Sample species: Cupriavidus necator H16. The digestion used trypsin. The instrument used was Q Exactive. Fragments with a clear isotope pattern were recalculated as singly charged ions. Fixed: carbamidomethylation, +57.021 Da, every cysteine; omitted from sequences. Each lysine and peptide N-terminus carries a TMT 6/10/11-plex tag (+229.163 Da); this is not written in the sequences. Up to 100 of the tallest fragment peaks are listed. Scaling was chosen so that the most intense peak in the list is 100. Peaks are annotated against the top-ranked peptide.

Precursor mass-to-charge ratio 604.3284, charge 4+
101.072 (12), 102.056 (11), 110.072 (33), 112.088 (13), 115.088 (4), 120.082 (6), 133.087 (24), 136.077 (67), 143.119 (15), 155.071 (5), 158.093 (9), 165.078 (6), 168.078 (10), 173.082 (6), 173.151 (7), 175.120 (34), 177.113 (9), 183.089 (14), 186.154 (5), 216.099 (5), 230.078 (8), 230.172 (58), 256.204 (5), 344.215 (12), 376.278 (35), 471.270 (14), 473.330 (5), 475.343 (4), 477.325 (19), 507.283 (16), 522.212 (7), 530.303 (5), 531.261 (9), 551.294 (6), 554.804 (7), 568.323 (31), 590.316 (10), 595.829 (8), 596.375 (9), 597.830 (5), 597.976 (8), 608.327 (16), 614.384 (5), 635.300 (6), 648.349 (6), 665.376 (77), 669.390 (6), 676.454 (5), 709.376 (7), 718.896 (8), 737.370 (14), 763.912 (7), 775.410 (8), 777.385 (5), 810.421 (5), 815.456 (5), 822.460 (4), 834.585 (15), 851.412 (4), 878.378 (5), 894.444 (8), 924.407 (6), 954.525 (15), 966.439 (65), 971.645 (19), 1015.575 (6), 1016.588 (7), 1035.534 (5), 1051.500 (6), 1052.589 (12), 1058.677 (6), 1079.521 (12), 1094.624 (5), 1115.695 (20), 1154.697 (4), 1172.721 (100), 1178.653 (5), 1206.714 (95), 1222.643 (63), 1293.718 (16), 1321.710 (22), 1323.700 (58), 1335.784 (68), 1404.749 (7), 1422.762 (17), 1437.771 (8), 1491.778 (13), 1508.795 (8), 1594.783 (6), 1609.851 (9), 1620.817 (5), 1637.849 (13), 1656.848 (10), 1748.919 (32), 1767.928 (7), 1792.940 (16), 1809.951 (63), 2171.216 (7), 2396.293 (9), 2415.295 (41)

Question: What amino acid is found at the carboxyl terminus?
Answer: Lysine, i.e. K.

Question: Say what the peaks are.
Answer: y1 +K (376.278); y3 +TK (834.585); y4 +H (971.645); y5 +S (1058.677); y6 +G (1115.695); y7 +G (1172.721); y8 +Y (1335.784); y14^2 (954.525); b1 +N (344.215); b2 +Y (507.283); b3 +T (608.327); b4 +E (737.370); b6 +GG (851.412); b7 +D (966.439); b8 +L (1079.521); y4-H2O^2 (477.325); b3-H2O (590.316); a4 (709.376); int GGD (230.078); int HTK (596.375); immonium E (102.056); immonium H (110.072); immonium Y (136.077); whole tag (230.172)

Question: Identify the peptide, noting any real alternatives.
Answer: NYTEGGDLYGGSHTKK
Confidence in the match: 98%

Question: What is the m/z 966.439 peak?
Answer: m/z: 966.439 | Ion: b7 | Description: the first 7 residues (NYTEGGD), charge 1+

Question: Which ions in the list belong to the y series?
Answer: y1, y3, y4, y5, y6, y7, y8 and y14.

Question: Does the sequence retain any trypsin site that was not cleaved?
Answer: The chain stayed uncut after K15, which makes 1.

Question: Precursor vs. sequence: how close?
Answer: The calculated m/z equals 604.3284; accordingly, the error equals -0.1 ppm.